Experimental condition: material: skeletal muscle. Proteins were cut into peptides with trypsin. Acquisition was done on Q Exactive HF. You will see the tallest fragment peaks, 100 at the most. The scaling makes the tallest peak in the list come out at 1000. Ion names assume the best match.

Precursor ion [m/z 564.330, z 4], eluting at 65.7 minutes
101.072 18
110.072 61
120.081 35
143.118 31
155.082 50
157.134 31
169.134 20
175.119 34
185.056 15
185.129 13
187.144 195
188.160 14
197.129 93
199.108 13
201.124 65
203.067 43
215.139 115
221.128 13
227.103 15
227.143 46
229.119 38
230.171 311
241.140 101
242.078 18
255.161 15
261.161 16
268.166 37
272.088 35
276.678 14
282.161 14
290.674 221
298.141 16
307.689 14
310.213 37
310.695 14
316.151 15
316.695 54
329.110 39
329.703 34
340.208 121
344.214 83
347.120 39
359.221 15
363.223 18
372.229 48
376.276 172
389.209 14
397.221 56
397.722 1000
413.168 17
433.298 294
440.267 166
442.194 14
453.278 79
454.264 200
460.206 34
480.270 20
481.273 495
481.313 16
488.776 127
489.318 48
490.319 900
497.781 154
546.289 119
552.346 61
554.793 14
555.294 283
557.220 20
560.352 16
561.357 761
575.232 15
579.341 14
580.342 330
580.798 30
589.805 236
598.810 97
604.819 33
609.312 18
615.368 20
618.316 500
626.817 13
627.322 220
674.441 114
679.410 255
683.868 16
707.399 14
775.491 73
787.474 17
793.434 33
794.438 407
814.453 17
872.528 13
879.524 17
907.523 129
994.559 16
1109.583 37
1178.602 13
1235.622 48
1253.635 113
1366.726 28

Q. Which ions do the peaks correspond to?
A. 397.722 = b5++, 490.319 = y3, 561.357 = y4, 618.316 = b10-H2O++, 481.273 = b2, 794.438 = b5, 580.342 = b3, 230.171 = cleaved tag, 433.298 = y2, 555.294 = b8++, 679.410 = b4, 589.805 = b9-H2O++, 290.674 = b3++, 627.322 = b10++, 454.264 = b6++, 187.144 = int(IT-CO), 376.276 = y1, 497.781 = b7++, 907.523 = b6, 488.776 = b7-H2O++, 340.208 = b4++, 546.289 = b8-H2O++, 215.139 = int(IT), 674.441 = y5, 1253.635 = b10, 241.140 = b2++, 598.810 = b9++, 197.129 = int(IT-H2O), 344.214 = b1, 453.278 = a2, 775.491 = y6, 201.124 = int(IS), 110.072 = Imm-H, 552.346 = a3, 1235.622 = b10-H2O, 203.067 = int(SD), 347.120 = int(SDSG), 229.119 = int(DI), 1109.583 = b8, 157.134 = int(IA-CO), 1366.726 = b11, 879.524 = a6, 994.559 = b7, 683.868 = b11++, 298.141 = int(DIS-H2O), 316.151 = int(DIS), 185.056 = int(SD-H2O), 282.161 = b3-NH3++, 389.209 = b5-NH3++, 185.129 = int(IA), 1178.602 = b9-H2O

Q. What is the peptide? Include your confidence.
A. [+229.1629]-NHVVDISDSGLITIAGGK[+229.1629] - 99%